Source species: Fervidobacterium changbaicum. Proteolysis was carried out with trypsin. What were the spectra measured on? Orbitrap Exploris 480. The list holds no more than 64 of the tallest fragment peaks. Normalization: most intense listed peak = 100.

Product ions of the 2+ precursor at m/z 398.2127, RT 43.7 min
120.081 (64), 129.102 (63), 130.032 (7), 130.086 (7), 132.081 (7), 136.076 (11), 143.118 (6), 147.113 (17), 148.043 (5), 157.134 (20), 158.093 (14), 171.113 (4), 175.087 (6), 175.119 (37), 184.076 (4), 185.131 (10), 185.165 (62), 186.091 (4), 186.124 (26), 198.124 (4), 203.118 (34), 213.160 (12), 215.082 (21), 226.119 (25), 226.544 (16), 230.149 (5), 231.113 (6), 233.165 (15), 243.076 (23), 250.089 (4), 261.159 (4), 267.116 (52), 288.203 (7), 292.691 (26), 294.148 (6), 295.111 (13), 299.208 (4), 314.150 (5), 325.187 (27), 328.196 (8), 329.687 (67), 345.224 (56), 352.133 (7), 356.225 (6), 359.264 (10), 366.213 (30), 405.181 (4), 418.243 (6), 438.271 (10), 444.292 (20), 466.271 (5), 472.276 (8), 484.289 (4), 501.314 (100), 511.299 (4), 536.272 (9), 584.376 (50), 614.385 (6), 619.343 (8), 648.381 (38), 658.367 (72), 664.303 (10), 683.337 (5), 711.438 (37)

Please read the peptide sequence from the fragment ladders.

The precursor m/z of 398.2127 at charge 2+ translates to a neutral mass of 794.411 Da.

The y series goes from the C-terminus, and its starting value is water plus a proton (19.018):
y1 175.119: +156.101 = R
y2 288.203: +113.084 = L/I
y3 345.224: +57.021 = G
y4 444.292: +99.068 = V
y5 501.314: +57.022 = G
y6 648.381: +147.067 = F
Last y -> MH+ (whole peptide): 147.04 = M(+15.99)

Reading from the N-terminal end, the b series starts at a proton (1.007):
b2 295.111: +294.104 = a gap, perhaps F + M(+15.99), or M + Y
b3 352.133: +57.022 = G

For the matched peptide, M[Oxidation]FGVGIR, the calculated mass is 794.411 Da. The mass differences alone cannot distinguish L from I.

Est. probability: 0.99
Peak labels: 501.314 (y(5)), 120.081 (imm. F), 345.224 (y(3)), 267.116 (a(2)), 648.381 (y(6)), 175.119 (y(1)), 366.213 (parent-CH4SO 2+), 444.292 (y(4)), 158.093 (y(1)-NH3), 295.111 (b(2)), 328.196 (y(3)-NH3), 352.133 (b(3)), 288.203 (y(2)), 231.113 (b(2)-CH4SO), 484.289 (y(5)-NH3)